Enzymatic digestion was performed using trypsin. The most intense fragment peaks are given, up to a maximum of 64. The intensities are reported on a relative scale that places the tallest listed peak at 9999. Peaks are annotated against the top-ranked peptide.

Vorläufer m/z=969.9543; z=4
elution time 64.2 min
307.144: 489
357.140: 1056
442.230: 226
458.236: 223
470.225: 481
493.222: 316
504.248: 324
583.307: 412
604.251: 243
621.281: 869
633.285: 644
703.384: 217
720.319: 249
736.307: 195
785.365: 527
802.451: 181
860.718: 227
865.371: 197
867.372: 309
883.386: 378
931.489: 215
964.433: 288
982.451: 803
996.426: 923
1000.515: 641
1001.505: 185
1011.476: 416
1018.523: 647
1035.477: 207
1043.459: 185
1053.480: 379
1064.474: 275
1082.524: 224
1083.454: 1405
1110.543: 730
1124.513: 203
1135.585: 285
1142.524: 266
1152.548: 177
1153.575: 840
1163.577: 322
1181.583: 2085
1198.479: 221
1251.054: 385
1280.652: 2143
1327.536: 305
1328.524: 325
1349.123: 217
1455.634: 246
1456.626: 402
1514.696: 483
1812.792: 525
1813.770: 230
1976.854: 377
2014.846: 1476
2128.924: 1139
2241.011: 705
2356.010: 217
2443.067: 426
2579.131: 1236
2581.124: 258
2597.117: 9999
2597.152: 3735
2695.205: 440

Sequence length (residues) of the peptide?
It has 35 residues.

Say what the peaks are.
307.14 is y2 +C[+57.0215]K; 493.22 is y3 +W; 621.28 is y4 +Q; 736.31 is y5 +D; 996.43 is y7 +PY; 1083.45 is y8 +S; 1198.48 is y9 +D; 1327.54 is y10 +E; 1455.63 is y11 +K; 1812.79 is y15; 2014.85 is y17 +SD; 1064.47 is y18^2+ +L; 2241.01 is y19 +I; 2356.01 is y20 +D; 2443.07 is y21 +S; 2597.15 is y23 +PG; 703.38 is b7; 802.45 is b8 +V; 931.49 is b9 +E; 1018.52 is b10 +S; 1181.58 is b11 +Y; 1280.65 is b12 +V; 604.25 is y4-17; 2579.13 is y23-18; 1000.52 is b10-18; 1001.51 is b10-17; 1163.58 is b11-18; 357.14 is int(PGSD); 470.23 is int(PGSDI); 504.25 is int(PGSYV); 583.31 is int(PGSDIL); 633.29 is int(PGSYVE); 1456.63 is y11 M+1

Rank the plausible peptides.
VAKPGSYVESYVPGSDILSDNGSVKEDSPYDQWC[+57.0215]K
Reliability: high
Competing matches: none

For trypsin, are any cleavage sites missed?
1, after K25.

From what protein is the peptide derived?
Methyltransferase (SMACR_03857, A0A8S9A429), residues 220 to 254.

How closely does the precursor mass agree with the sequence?
Using the theoretical m/z of 969.9532, one obtains an error of +1.2 ppm.

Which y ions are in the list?
y2, y3, y4, y5, y7, y8, y9, y10, y11, y15, y17, y18, y19, y20, y21 and y23.